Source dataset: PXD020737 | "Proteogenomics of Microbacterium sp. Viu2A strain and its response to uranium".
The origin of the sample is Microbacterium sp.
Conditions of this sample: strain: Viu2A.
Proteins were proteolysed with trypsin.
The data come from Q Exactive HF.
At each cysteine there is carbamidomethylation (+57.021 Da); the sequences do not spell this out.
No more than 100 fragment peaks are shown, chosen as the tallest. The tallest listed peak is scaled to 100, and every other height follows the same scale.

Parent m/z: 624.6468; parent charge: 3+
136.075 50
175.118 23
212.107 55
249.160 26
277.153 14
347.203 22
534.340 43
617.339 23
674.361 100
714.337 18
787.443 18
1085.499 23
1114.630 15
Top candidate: ADESFAHIDVIGGNVATR, 0.90
Theoretical neutral mass: 1870.9173 Da; Cleavages seen: 6 of 17; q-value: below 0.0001; Observed mass: 1870.919 Da; Stretches of unproven order: A1-H7, I8-V10, G13-V15, A16-T17
Peak assignments: {"175.118": "y1", "347.203": "y3", "617.339": "y6", "674.361": "y7", "787.443": "y8", "1114.630": "y11", "1085.499": "b10"}